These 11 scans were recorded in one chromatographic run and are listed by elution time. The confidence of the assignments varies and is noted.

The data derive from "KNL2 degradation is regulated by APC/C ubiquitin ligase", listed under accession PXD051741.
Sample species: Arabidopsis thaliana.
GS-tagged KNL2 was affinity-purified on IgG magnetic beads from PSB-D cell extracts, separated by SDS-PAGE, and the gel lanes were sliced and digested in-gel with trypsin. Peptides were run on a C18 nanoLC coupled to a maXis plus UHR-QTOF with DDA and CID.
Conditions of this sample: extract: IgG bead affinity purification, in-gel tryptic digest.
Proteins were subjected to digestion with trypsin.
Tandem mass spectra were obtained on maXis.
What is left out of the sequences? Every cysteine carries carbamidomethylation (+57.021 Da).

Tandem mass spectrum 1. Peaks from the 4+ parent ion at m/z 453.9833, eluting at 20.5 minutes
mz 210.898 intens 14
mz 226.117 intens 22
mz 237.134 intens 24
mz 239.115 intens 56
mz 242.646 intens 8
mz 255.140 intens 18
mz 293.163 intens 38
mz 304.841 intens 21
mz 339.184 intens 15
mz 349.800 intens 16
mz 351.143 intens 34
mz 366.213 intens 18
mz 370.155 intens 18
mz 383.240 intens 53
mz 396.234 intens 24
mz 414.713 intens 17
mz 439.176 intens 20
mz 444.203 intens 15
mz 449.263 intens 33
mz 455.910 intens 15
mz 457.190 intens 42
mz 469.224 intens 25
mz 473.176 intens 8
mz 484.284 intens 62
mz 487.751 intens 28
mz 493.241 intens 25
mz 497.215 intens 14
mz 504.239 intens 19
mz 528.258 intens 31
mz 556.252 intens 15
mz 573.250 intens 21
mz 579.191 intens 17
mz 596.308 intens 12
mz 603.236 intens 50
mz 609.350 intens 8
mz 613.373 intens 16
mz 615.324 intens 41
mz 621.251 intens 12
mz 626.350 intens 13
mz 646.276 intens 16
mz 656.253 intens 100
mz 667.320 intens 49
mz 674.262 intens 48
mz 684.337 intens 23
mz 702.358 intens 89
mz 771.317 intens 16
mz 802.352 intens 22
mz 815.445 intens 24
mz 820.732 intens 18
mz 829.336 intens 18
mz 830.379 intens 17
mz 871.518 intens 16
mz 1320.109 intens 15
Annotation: 383.24 y3, 484.28 y4, 242.65 y4²⁺, 615.32 y5, 702.36 y6, 815.45 y7, 304.84 y8³⁺, 573.25 b5, 830.38 b7, 366.21 y3-NH3, 684.34 y6-H2O, 370.16 MTH internal, 469.22 MTHV internal, 667.32 PLSMTH internal
Top candidate: VKDDDEKAPLSMTHVK (0.99)
Bond coverage: 8 of 15; Stretches of unproven order: V1-D5, E6-K7, H14-K16

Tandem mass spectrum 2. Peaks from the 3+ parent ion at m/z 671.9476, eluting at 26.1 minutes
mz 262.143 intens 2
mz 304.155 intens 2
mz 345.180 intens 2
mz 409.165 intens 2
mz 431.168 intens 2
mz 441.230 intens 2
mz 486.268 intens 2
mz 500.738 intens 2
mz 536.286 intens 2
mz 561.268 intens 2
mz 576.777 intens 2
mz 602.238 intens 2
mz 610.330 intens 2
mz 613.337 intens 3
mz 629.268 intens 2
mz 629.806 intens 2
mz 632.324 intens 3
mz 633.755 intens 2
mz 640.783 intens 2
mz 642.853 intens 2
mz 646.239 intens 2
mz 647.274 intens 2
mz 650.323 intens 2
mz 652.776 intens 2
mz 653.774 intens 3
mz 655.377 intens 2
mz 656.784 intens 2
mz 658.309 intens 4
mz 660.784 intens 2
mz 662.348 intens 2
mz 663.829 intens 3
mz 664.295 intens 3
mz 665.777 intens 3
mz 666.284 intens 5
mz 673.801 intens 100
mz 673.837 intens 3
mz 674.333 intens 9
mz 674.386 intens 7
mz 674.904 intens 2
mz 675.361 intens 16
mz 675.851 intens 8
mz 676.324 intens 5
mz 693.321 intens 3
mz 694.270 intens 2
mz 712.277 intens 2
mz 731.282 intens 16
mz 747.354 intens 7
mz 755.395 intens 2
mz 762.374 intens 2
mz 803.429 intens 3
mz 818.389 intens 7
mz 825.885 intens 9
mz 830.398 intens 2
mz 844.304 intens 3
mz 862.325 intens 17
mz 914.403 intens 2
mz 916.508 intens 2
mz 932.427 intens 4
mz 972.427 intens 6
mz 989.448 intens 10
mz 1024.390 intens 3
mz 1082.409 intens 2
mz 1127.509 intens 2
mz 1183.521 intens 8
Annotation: 262.14 y2, 632.32 y5, 747.35 y6, 818.39 y7, 932.43 y8, 989.45 y9, 602.24 b5, 731.28 b6, 862.33 b7, 1082.41 b9, 972.43 y9-NH3, 844.30 b7-H2O, 666.28 precursor-NH3³⁺
Top candidate: KDNDEEMYGNADEQLDK (0.99)
Bond coverage: 9 of 16; Stretches of unproven order: K1-E5, E13-L15, D16-K17

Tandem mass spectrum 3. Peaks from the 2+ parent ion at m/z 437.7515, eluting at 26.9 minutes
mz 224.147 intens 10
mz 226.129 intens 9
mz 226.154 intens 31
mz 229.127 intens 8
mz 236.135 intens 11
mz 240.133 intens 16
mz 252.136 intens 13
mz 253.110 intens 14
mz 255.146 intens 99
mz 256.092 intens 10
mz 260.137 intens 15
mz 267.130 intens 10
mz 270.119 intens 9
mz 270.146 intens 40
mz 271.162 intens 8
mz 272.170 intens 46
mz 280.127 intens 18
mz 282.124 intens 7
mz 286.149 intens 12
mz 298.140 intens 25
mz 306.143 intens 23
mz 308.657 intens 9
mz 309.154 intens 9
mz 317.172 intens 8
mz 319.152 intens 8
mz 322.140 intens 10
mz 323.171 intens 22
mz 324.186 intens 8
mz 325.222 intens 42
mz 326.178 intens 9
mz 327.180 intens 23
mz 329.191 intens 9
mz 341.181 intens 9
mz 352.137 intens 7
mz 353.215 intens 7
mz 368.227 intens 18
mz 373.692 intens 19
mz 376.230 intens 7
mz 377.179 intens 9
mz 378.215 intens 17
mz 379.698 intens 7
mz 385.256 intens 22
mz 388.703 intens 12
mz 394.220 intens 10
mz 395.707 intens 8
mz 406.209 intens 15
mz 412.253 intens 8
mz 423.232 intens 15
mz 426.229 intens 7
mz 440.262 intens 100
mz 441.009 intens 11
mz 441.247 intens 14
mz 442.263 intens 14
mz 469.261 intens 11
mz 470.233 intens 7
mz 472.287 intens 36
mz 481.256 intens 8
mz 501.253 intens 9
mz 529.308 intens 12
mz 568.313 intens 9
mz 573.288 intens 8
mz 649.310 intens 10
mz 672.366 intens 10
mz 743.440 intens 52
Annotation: no assignments
Top candidate: unassigned

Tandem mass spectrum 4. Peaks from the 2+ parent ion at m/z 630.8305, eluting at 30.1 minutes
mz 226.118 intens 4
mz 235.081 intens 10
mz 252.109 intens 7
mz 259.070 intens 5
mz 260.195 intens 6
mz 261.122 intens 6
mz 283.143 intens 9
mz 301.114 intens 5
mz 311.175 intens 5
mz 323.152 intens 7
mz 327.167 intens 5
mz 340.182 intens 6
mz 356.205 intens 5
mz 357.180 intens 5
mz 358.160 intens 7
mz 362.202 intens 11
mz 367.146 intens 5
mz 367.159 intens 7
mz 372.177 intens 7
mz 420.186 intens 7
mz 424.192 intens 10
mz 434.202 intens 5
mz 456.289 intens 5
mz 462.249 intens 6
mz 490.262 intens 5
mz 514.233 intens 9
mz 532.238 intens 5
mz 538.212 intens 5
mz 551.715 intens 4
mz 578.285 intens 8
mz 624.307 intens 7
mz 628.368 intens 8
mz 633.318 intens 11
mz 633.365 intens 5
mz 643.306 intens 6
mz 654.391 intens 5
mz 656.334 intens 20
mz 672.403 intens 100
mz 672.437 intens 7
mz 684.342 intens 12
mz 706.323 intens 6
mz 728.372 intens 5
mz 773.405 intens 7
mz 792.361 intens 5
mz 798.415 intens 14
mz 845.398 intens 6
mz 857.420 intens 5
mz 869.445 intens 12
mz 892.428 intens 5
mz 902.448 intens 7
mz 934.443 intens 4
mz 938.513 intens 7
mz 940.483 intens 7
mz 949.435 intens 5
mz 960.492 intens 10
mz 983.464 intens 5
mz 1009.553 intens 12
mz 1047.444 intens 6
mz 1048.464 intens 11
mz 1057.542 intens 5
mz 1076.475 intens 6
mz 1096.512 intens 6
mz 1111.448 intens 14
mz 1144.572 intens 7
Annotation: 260.20 y2, 938.51 y8, 1009.55 y9, 252.11 b2, 323.15 b3, 235.08 b2-NH3, 983.46 b9-H2O
Top candidate: NHAESITTFIK (0.45)

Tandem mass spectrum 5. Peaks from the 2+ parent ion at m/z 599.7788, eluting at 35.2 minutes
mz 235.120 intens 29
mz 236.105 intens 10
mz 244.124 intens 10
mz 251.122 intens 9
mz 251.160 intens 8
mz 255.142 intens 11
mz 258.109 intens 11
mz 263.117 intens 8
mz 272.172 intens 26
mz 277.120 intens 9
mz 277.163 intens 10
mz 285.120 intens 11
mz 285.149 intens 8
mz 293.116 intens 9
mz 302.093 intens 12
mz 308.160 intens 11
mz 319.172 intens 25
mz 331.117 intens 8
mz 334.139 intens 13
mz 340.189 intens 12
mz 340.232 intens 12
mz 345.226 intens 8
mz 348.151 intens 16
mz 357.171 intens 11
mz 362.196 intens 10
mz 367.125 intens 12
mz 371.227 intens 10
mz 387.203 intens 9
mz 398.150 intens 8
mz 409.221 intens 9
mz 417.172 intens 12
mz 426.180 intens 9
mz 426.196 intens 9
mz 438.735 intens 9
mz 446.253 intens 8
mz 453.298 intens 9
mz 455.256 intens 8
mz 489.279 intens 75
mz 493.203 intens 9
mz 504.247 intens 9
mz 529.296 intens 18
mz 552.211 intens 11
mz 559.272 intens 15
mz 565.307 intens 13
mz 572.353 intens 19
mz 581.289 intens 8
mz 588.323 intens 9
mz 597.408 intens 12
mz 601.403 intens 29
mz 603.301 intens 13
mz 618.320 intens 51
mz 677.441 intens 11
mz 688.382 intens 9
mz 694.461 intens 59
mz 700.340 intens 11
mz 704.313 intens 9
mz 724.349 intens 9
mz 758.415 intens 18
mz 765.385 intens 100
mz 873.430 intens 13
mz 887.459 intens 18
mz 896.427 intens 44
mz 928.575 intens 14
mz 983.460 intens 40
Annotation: 319.17 y3, 489.28 y5, 618.32 y6, 765.39 y7, 896.43 y8, 983.46 y9, 285.12 b4-H2O, 334.14 FEG internal
Top candidate: GSASMFEGIGSR (0.99)
Bond coverage: 6 of 11; Stretches of unproven order: G1-A3, G8-I9, G10-R12

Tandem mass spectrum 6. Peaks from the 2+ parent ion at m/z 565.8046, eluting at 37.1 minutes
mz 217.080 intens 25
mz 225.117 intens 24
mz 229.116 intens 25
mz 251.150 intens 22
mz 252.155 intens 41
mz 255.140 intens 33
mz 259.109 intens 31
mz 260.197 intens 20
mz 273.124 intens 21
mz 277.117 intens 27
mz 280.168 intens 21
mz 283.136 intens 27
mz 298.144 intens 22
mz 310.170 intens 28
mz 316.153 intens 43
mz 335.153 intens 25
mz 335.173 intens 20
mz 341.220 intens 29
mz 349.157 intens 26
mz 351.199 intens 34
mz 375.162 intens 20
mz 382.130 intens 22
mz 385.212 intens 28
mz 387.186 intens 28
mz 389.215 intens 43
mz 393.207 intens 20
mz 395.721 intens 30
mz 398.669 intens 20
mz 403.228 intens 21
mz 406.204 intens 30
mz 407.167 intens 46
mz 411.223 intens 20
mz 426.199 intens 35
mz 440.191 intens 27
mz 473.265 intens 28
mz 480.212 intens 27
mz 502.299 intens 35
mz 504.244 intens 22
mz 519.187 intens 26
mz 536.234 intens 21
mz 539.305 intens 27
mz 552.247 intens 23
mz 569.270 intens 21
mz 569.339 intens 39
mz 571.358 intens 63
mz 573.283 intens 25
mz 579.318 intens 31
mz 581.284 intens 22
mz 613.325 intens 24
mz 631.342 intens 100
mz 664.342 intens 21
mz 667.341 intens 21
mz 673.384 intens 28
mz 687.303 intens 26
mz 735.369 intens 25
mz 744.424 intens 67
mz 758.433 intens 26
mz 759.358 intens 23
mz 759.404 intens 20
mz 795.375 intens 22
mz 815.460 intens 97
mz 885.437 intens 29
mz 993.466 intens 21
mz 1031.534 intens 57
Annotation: 389.22 y3, 502.30 y4, 631.34 y5, 744.42 y6, 815.46 y7, 1031.53 y9, 316.15 b3, 387.19 b4, 613.33 y5-H2O, 298.14 b3-H2O
Top candidate: VSEALELVDR (0.95)
Bond coverage: 6 of 9; Stretches of unproven order: S2-E3, V8-R10

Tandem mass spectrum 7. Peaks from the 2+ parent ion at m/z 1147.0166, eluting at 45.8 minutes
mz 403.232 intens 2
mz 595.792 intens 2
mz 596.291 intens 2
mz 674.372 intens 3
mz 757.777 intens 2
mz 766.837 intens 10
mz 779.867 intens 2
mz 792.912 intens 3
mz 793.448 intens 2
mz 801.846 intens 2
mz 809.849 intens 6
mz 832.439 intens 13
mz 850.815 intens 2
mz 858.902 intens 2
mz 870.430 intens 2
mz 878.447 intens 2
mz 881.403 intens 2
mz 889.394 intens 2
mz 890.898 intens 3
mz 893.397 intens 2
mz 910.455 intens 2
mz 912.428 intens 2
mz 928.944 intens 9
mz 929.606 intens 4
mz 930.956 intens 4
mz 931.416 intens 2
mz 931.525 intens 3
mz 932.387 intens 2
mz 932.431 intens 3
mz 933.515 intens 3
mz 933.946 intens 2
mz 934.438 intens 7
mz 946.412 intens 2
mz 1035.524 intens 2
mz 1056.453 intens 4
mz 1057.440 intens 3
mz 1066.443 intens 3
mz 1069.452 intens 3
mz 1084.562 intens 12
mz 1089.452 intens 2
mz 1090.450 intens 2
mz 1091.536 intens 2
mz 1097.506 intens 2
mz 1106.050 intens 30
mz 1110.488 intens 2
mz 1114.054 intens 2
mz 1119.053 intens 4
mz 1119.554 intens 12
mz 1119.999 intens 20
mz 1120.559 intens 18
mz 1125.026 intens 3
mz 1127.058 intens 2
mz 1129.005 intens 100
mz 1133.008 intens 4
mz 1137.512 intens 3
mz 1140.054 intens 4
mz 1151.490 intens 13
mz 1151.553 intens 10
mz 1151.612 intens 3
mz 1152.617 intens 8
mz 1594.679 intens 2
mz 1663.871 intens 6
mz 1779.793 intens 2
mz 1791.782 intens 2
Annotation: no assignments
Top candidate: unassigned

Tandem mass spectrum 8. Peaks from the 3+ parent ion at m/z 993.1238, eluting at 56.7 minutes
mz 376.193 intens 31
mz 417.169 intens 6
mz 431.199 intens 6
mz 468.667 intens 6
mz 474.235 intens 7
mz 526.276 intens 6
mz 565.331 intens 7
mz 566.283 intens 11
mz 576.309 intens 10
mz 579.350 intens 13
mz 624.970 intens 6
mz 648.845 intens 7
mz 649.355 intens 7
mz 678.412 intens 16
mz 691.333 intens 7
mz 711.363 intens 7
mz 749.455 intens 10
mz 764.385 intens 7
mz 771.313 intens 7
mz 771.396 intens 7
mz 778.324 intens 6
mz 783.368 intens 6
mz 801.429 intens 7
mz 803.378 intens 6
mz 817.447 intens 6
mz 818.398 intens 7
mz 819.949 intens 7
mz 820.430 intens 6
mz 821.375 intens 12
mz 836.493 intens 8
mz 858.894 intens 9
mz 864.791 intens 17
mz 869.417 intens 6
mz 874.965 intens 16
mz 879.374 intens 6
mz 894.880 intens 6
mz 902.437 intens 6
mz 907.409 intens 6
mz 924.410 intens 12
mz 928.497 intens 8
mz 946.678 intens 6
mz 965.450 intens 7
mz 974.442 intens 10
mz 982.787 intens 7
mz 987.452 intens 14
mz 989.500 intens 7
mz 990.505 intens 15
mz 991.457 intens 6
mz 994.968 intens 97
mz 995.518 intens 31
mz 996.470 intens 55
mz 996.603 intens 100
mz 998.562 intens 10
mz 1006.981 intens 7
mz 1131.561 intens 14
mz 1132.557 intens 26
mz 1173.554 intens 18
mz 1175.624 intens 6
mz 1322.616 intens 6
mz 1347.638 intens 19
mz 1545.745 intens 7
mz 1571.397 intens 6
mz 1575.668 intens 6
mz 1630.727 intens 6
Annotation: no assignments
Top candidate: no confident match

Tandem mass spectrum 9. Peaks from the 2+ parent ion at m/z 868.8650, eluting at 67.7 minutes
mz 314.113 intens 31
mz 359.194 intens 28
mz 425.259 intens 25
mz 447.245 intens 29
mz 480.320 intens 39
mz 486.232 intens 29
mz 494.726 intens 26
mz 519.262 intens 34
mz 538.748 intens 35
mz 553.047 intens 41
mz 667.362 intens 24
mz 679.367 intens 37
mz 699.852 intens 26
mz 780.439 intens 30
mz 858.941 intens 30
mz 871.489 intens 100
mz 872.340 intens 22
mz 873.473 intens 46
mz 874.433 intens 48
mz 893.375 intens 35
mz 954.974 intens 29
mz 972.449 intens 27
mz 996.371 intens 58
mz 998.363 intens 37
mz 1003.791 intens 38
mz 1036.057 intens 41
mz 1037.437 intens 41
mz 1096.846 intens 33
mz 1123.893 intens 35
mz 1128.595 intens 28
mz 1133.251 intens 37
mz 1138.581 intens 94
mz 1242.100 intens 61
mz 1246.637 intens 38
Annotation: no assignments
Top candidate: no confident match

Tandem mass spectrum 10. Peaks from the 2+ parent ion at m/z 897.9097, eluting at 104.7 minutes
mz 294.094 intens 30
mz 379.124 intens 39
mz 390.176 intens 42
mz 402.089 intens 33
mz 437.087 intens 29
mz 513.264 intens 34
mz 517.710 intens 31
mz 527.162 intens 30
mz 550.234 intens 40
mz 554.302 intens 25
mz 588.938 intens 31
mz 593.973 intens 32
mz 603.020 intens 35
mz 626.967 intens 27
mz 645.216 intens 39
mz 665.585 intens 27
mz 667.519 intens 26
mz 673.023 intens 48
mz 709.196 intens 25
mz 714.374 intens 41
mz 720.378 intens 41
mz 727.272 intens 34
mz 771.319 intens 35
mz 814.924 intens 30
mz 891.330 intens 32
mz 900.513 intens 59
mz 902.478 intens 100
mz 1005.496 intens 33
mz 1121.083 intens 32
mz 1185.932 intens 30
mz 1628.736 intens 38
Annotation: no assignments
Top candidate: no peptide assigned

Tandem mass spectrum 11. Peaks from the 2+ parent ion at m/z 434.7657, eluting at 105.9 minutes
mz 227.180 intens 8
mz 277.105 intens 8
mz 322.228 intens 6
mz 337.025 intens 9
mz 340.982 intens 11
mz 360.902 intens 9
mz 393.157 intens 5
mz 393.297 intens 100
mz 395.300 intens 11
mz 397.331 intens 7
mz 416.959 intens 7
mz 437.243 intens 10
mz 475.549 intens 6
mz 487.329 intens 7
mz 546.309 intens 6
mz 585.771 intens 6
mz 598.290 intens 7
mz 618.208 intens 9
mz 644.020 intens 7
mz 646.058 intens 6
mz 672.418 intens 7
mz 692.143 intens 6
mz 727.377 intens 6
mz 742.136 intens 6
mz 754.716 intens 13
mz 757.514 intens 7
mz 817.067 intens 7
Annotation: 437.24 b4
Top candidate: VTVHIATK (0.35)